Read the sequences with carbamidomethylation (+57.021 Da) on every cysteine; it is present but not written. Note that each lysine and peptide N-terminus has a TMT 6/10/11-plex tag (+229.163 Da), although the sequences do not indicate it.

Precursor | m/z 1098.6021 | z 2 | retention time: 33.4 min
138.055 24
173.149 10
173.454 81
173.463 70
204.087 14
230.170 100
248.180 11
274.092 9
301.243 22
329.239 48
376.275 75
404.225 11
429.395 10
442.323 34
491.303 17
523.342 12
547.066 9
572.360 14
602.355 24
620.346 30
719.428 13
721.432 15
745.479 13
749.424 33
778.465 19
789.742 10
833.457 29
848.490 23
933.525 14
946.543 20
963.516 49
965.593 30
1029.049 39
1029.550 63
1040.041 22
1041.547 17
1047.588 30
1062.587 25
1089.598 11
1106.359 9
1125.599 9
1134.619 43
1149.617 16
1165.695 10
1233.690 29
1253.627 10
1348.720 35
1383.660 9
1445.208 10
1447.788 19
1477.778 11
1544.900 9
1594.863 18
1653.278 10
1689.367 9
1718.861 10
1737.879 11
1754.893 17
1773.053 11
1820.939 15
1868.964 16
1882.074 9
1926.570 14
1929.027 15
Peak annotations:
m/z 376.275: y1 +K
m/z 491.303: y2 +D
m/z 620.346: y3 +E
m/z 833.457: y5 +NV
m/z 946.543: y6 +L
m/z 1047.588: y7 +T
m/z 1134.619: y8 +S
m/z 1233.690: y9 +V
m/z 1348.720: y10 +D
m/z 1447.788: y11 +V
m/z 1594.863: y12 +F
m/z 1754.893: y13 +C
m/z 329.239: b1 +V
m/z 442.323: b2 +I
m/z 602.355: b3 +C
m/z 749.424: b4 +F
m/z 848.490: b5 +V
m/z 963.516: b6 +D
m/z 1062.587: b7 +V
m/z 1149.617: b8 +S
m/z 1477.778: b11 +TLN
m/z 1820.939: b14 +VED
m/z 1737.879: y13-NH3
m/z 301.243: a1
m/z 721.432: a4
m/z 1089.598: precursor-H2O 2+
m/z 230.170: whole tag
Top hit: VICFVDVSTLNVEDK (0.99)
Mods: only the fixed ones | Theoretical neutral mass: 2195.1914 Da | Precursor mass error: -0.8 ppm | Explained intensity: 54% | Bonds covered: 14 of 14 | Neutral mass: 2195.190 Da

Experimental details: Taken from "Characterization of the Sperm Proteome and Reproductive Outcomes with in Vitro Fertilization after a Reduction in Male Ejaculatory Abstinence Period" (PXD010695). The sample was sourced from Homo sapiens. The sample was digested using trypsin. Setup: Orbitrap Fusion, HCD.